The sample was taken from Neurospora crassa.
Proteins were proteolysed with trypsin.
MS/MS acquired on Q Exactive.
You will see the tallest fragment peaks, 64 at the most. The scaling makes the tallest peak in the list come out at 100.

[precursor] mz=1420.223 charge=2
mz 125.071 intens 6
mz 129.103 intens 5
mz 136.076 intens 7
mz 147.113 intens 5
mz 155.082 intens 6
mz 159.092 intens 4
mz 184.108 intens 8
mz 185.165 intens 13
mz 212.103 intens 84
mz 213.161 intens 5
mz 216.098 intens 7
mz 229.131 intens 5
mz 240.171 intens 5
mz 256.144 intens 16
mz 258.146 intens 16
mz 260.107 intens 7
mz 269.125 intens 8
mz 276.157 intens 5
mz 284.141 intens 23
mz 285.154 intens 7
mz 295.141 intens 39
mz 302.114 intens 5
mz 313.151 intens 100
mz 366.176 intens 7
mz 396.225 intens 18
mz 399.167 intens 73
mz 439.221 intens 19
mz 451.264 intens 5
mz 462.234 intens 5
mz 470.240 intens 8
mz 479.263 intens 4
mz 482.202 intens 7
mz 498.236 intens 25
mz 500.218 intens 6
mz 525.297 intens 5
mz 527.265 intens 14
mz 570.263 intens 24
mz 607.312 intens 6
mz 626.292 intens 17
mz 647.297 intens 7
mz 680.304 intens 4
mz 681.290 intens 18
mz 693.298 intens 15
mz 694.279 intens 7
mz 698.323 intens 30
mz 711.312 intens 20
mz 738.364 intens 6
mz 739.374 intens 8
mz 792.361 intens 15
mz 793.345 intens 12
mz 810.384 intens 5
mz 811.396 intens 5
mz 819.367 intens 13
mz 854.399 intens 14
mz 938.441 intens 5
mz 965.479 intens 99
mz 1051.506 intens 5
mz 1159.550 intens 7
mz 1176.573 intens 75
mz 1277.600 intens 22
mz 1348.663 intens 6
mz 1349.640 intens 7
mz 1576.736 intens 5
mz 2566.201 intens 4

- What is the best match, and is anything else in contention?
  VLPNTPWDVQLDLATPNPGIQMYEK, 99%

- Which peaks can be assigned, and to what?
  147.113 y1; 276.157 y2; 439.221 y3; 570.263 y4; 698.323 y5; 811.396 y6; 965.479 y8; 1176.573 y10; 1348.663 y12; 213.161 b2; 525.297 b5; 129.103 y1-18; 258.146 y2-18; 680.304 y5-18; 681.290 y5-17; 1159.550 y10-17; 185.165 a2; 269.125 internal-NPG; 295.141 internal-PNT-18; 313.151 internal-PNT; 366.176 internal-PNPG; 396.225 internal-PGIQ; 399.167 internal-PWD; 479.263 internal-PNPGI; 498.236 internal-PWDV; 500.218 internal-TPWD; 527.265 internal-PGIQM; 626.292 internal-PWDVQ; 711.312 internal-PNTPWD; 136.076 immonium Y; 159.092 immonium W

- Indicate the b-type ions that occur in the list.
  b2 and b5.

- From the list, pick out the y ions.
  y1, y2, y3, y4, y5, y6, y8, y10 and y12.

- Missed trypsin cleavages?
  No site was missed.

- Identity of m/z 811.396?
  mz=811.396; ion=y6; description=the last 6 residues (IQMYEK), charge 1+